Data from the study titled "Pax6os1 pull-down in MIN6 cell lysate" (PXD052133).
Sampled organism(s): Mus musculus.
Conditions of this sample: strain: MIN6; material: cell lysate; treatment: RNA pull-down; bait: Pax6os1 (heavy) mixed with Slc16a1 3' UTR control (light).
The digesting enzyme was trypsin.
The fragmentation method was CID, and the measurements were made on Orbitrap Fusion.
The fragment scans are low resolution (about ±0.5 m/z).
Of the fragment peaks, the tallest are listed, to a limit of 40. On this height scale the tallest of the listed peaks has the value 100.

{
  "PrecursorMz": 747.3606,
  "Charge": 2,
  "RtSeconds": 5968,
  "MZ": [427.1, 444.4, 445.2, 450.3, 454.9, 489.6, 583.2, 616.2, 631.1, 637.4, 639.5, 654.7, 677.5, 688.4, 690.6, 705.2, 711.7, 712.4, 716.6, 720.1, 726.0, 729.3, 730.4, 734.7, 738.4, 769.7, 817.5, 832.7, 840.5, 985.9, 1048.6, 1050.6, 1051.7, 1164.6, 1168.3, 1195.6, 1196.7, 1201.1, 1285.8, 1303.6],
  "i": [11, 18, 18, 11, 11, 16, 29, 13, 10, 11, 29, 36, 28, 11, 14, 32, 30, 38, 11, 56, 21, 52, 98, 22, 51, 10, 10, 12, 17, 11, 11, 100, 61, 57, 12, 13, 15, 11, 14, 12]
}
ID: DTINPLYDETFR[Label:13C(6)15N(4)]
Estimated confidence: fair, 80%
Alternatives: anything else, speculative, 20%
Measured neutral mass: 1492.707 Da
Peak annotations: y5 (677.5), y6 (840.5), y8 (1050.6), y9 (1164.6), y9²⁺ (583.2), y10²⁺ (639.5), b4 (444.4), b7 (817.5), b6-NH3 (637.4), prec-H2O²⁺ (738.4), y8 iso1 (1051.7)